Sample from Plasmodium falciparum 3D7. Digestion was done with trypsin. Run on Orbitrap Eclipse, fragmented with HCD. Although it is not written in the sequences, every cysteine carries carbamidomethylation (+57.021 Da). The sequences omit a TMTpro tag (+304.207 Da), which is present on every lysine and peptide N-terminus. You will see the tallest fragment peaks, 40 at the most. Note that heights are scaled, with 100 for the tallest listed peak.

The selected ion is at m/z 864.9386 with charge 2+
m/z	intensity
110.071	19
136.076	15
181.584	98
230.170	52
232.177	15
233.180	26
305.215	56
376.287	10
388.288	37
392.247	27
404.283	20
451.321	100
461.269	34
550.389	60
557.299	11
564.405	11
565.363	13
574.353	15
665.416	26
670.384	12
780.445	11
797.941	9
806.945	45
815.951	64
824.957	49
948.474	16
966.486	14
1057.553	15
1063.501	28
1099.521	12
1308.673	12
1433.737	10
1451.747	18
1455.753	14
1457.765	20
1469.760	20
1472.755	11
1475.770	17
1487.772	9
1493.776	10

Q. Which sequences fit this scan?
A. SS[+79.9663]INYDDVK [confident]

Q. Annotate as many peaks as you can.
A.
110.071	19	n/a
136.076	15	Imm-Y
181.584	98	n/a
230.170	52	n/a
232.177	15	n/a
233.180	26	n/a
305.215	56	cleaved tag
376.287	10	n/a
388.288	37	n/a
392.247	27	b1
404.283	20	n/a
451.321	100	y1
461.269	34	b2-H3PO4
550.389	60	y2
557.299	11	n/a
564.405	11	n/a
565.363	13	n/a
574.353	15	b3-H3PO4
665.416	26	y3
670.384	12	n/a
780.445	11	y4
797.941	9	n/a
806.945	45	n/a
815.951	64	p-H3PO4 2+
824.957	49	n/a
948.474	16	n/a
966.486	14	b6-H3PO4
1057.553	15	y6
1063.501	28	n/a
1099.521	12	n/a
1308.673	12	n/a
1433.737	10	n/a
1451.747	18	n/a
1455.753	14	n/a
1457.765	20	n/a
1469.760	20	n/a
1472.755	11	n/a
1475.770	17	n/a
1487.772	9	n/a
1493.776	10	n/a

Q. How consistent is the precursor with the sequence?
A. That is an error of -0.1 ppm, since the calculated m/z is 864.9387.

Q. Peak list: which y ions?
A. y1, y2, y3, y4 and y6.